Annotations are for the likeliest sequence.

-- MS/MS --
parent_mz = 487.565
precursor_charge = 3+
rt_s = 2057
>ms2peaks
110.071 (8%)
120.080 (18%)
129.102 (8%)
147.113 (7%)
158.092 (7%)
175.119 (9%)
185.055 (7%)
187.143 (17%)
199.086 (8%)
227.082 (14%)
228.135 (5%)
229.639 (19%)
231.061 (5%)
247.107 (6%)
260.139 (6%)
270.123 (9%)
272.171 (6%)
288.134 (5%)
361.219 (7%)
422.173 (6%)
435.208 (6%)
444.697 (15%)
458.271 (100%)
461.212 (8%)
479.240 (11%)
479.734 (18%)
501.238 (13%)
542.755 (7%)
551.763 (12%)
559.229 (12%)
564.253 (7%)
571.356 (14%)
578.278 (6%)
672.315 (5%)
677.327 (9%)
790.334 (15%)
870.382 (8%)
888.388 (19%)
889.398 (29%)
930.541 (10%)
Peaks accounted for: none
Top hit: none found
Observed mass: 1459.673 Da

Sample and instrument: The origin of the sample is Homo sapiens. Sample details: material: colon biopsy tissue; clinical group: severe ulcerative colitis; treatment: none (no infliximab history). The proteins were cleaved with trypsin. Instrument: Orbitrap Exploris 480; fragmentation: HCD.